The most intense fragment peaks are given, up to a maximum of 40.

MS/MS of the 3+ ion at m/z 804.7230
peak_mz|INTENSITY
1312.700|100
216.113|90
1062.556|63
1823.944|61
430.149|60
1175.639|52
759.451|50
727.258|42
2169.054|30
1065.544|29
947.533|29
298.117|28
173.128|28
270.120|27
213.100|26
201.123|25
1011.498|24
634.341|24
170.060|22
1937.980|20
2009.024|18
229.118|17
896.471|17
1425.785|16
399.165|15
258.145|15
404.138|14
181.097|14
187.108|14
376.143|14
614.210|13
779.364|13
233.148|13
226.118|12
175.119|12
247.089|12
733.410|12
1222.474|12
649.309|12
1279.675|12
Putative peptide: [+57.0215]-WC[+57.0215]ANPDWIHIDSTPFAGLVR
Probability: 85%
Modified residues: carbamidomethylation on the N-terminus and carbamidomethylation on C2 | Monoisotopic mass: 2411.1481 Da | Share of listed intensity explained: 58% | Bonds covered: 11 of 19 | Species: Mus musculus | Precursor neutral mass: 2411.147 Da
Peak assignments: 175.119 -> y1; 759.451 -> y7; 947.533 -> y9; 1062.556 -> y10; 1175.639 -> y11; 1312.700 -> y12; 1425.785 -> y13; 1823.944 -> y16; 1937.980 -> y17; 2009.024 -> y18; 2169.054 -> y19; 404.138 -> b2; 216.113 -> a1; 376.143 -> a2; 201.123 -> int ID-CO; 229.118 -> int ID; 399.165 -> int PDW; 649.309 -> int PDWIH

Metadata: Taxon: Mus musculus. Recorded for this sample: strain: NOD; material: pancreatic islets. Enzyme used for proteolysis: trypsin. The measurements were made on timsTOF. The peak lists were processed by MaxQuant, which moves fragments of known charge to their 1+ m/z.